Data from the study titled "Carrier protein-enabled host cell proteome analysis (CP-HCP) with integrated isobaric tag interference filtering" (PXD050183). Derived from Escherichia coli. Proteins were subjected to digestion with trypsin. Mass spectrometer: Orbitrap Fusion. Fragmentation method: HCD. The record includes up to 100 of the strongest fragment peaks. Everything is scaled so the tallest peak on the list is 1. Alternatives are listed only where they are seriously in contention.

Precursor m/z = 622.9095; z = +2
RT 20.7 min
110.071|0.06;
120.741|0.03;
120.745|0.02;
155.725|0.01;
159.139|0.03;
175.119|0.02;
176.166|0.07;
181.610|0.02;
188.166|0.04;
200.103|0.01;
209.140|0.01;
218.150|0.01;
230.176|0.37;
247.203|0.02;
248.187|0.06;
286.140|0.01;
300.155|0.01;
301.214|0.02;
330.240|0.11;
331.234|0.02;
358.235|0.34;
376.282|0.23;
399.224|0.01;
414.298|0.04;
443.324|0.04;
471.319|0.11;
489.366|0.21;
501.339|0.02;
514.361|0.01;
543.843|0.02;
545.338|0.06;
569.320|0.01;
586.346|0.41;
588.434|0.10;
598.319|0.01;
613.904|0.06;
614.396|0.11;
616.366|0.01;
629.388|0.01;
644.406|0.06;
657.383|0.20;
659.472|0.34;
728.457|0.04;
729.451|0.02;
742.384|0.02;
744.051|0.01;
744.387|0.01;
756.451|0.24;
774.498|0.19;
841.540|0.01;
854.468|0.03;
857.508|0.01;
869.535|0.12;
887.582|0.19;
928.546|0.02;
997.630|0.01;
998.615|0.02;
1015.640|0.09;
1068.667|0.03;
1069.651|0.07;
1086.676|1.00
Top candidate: (tmt)-QIDAVLK(tmt) (confidence 99%)
Chemical formula: C51[13C]8H103N11[15N]2O15; Monoisotopic mass: 1243.7906 Da; Mass error: +11.1 ppm; Species: Escherichia coli; Precursor neutral mass: 1243.804 Da; Order taken from the database: none
Fragment ions: 376.282 y1, 489.366 y2, 588.434 y3, 659.472 y4, 330.240 y4 2+, 774.498 y5, 887.582 y6, 358.235 b1, 471.319 b2, 586.346 b3, 657.383 b4, 756.451 b5, 869.535 b6, 569.320 b3-NH3, 443.324 a2, 629.388 a4, 728.457 a5, 841.540 a6, 613.904 p-H2O 2+, 614.396 p-NH3 2+